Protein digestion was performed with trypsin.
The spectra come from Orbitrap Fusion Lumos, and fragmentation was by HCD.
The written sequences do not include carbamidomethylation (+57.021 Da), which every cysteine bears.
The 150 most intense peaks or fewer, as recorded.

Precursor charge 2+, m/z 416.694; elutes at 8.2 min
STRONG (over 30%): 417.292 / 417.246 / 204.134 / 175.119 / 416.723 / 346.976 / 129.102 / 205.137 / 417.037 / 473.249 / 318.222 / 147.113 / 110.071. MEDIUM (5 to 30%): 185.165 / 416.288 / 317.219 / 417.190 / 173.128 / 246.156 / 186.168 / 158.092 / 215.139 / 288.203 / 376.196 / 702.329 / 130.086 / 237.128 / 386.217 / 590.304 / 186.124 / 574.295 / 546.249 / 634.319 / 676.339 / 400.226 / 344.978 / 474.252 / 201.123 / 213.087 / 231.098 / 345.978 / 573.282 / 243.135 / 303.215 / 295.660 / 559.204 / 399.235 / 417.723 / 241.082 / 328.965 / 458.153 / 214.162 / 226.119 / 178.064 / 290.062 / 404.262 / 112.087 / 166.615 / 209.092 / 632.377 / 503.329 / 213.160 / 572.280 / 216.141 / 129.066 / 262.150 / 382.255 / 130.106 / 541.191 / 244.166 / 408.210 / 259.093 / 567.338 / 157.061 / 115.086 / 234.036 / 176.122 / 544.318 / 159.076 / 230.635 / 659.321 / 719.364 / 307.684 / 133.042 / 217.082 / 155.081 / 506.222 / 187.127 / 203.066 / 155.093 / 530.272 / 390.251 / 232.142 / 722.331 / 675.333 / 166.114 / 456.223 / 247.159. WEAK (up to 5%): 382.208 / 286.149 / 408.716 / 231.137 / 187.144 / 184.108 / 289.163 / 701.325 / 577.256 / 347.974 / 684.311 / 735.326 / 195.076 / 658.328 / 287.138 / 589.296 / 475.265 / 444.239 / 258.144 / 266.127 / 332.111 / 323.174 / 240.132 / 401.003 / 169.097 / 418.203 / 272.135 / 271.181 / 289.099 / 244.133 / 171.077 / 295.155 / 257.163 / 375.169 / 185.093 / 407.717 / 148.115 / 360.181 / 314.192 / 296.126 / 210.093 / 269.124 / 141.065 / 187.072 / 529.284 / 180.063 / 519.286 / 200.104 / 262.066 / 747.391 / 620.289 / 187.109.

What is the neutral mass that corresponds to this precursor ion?
831.373 Da, where the mass equals 2 times (m/z − 1.00728).

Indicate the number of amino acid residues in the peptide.
Number of residues: 7.

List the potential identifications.
* EETPSNR (95%)

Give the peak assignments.
175.119 y(1) | 473.249 y(4) | 158.092 y(1)-NH3 | 376.196 y(3) | 237.128 y(4)++ | 574.295 y(5) | 474.252 y(4) isotope | 231.098 a(2) | 241.082 b(2)-H2O | 112.087 R-NH3 immonium | 259.093 b(2) | 176.122 y(1) isotope | 456.223 y(4)-NH3 | 289.163 y(2) | 272.135 y(2)-NH3